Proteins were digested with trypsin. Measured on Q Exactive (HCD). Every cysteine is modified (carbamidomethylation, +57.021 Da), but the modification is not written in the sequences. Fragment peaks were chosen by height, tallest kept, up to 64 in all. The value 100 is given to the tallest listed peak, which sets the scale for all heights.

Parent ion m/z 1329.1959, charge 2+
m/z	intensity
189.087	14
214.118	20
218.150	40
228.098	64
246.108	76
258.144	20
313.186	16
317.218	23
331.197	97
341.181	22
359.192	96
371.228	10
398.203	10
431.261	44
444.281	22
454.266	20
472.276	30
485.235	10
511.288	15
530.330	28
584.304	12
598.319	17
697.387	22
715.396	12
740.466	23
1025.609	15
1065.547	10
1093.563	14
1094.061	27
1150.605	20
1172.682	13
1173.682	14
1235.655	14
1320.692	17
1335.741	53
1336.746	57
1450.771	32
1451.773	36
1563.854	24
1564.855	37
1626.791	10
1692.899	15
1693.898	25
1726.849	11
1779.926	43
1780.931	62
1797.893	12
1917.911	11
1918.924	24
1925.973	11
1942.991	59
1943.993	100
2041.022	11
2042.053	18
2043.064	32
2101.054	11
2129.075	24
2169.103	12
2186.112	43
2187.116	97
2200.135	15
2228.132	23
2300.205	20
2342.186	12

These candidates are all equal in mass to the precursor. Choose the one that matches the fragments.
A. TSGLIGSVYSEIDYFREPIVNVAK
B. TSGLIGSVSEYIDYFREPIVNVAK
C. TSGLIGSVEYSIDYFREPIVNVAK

Answer: A
b and y ion matches: 23 for A, 21 for B and 21 for C.

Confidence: near certain, 99%
Ion assignments:
ion	m/z
b2	189.087
internal VN	214.118
y2	218.150
b3-H2O	228.098
b3	246.108
internal SGL	258.144
internal VNV	313.186
y3	317.218
a4	331.197
b4-H2O	341.181
b4	359.192
internal SGLI	371.228
y4	431.261
a5	444.281
b5-H2O	454.266
b5	472.276
b6-H2O	511.288
y5	530.330
b7-H2O	598.319
b8-H2O	697.387
b8	715.396
y7	740.466
y9	1025.609
y19++	1093.563
y19++ 13C	1094.061
y10	1172.682
y10 13C	1173.682
prec-NH3++	1320.692
y11	1335.741
y11 13C	1336.746
y12	1450.771
y12 13C	1451.773
y13	1563.854
y13 13C	1564.855
y14	1692.899
y14 13C	1693.898
y15	1779.926
y15 13C	1780.931
b17	1917.911
b17 13C	1918.924
y16-NH3	1925.973
y16	1942.991
y16 13C	1943.993
y17	2042.053
y17 13C	2043.064
y18	2129.075
y19-NH3	2169.103
y19	2186.112
y19 13C	2187.116